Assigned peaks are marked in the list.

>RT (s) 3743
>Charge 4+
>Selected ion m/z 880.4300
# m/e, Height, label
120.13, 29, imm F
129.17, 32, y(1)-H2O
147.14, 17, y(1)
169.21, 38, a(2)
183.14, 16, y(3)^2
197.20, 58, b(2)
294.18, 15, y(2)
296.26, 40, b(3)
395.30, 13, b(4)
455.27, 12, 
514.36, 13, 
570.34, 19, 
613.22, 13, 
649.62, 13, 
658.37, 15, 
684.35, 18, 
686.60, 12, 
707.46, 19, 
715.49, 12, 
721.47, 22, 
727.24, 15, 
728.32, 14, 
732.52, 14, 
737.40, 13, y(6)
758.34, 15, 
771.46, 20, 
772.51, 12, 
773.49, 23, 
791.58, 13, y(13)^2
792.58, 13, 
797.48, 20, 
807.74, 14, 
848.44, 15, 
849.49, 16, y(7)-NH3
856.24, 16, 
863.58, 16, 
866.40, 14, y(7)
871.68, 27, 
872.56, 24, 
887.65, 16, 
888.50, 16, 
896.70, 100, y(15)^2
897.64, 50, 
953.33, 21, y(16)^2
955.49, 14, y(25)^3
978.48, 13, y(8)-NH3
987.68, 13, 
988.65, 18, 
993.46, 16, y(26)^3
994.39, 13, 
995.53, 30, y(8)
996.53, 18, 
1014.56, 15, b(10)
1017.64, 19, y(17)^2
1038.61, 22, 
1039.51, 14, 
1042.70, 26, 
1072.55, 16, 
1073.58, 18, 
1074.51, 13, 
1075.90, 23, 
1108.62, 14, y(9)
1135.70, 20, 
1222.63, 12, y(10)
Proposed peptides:
* VPVVFNAGDDTKEIEIPIEDDNIEEKDEAFK | 99%
Mass error: -2.2 ppm
Bonds covered: 18 of 30
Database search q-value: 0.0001
Protein match: Calx-beta domain-containing protein (A0A913YH66)
Protein's organism: Exaiptasia diaphana
Measured neutral mass: 3517.691 Da
Residues the ladder does not order: V1-P2, A7-D10, T11-I14, P17-I18, E19-D21, K26-E28

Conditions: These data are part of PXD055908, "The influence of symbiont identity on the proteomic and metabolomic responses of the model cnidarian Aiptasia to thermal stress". The sample was taken from Exaiptasia diaphana. The sample: material: host tissue fraction (symbionts removed). Enzymatic digestion was performed using trypsin. Instrument: Orbitrap Fusion Lumos, HCD. Low-resolution MS/MS; allow 0.5 m/z on fragment masses.